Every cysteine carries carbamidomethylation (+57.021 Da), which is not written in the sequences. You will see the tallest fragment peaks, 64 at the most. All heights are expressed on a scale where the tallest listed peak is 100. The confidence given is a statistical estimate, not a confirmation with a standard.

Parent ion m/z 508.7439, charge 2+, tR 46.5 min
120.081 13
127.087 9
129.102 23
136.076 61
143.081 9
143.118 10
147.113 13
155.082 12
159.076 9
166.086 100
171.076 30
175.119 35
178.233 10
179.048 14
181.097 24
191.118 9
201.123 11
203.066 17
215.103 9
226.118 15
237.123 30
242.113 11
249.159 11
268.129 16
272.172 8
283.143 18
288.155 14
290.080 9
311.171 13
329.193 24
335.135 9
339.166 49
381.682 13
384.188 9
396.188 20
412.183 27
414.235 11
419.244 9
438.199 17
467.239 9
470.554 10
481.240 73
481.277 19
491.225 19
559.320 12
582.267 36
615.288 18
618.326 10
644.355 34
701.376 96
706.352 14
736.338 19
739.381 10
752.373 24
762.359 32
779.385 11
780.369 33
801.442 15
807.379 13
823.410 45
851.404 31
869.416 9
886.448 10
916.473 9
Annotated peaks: y1 +F at 166.086, y2 +A at 237.123, y6 at 706.352, y7 +Y at 869.416, b3 +FYR at 467.239, b4 +D at 582.267, b6 +PT at 780.369, b7 +A at 851.404, b6-H2O at 762.359, b6-H2O 2+ at 381.682, a2 at 283.143, a6 at 752.373, a7 at 823.410, F immonium at 120.081, Y immonium at 136.076
Peptide matches: {"FYRDPTAF": "99%"}
Formula: C49H65N11O13; Theoretical neutral mass: 1015.4763 Da; Share of listed intensity explained: 34%; Cleavages seen: 6 of 7; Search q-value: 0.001; Protein match: Hyaluronan and proteoglycan link protein 1 (HAPLN1, P10915); Protein positions: 63-70; Organism: Homo sapiens; Measured neutral mass: 1015.473 Da; Cleavage: one end was not made by the enzyme; Stretches of unproven order: P5-T6

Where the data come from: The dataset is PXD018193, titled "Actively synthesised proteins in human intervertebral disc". This one is from Homo sapiens. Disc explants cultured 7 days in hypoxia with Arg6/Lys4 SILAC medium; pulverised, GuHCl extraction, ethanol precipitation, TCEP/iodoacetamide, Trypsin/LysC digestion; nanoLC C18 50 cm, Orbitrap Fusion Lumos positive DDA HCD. Recorded for this sample: material: annulus fibrosus; treatment: ex vivo explant culture with heavy arginine and lysine in hypoxia (1% oxygen); time: 7 days; medium: arginine- and lysine-free alpha-MEM with 10% dialysed FBS, Arg6 and Lys4. Enzyme used for proteolysis: trypsin. Instrument: Orbitrap Fusion Lumos; fragmentation: HCD.